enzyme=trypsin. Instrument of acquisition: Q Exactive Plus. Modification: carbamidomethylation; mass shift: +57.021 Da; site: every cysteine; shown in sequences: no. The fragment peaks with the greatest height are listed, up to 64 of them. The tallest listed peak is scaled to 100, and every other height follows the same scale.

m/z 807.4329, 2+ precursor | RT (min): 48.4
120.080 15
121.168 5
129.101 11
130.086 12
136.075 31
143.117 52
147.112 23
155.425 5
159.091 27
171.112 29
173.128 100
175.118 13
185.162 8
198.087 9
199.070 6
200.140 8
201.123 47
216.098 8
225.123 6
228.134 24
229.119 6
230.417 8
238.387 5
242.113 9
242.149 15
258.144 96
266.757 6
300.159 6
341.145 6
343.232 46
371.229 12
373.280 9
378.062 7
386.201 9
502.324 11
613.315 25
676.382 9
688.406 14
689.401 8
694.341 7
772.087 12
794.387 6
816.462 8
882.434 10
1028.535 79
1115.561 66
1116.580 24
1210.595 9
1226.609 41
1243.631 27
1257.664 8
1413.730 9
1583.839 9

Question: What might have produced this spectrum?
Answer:
1. SIGIQSPDQWELIK (99%)

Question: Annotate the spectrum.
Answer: a2 at 173.13; b3 at 258.14; y8 at 1028.54; y9 at 1115.56; int IG-CO at 143.12; b2 at 201.12; a4 at 343.23; y10-NH3 at 1226.61; int IG at 171.11; y10 at 1243.63; immonium W at 159.09; y10-H2O^2 at 613.32; y1 at 147.11; int IQ at 242.15; y5 at 688.41; b4 at 371.23; y1-NH3 at 130.09; y1-H2O at 129.10; y4 at 502.32; int GIQS at 386.20; y12 at 1413.73; int QS-H2O at 198.09; y3 at 373.28; y6 at 816.46; int QS at 216.10; int PDQ at 341.15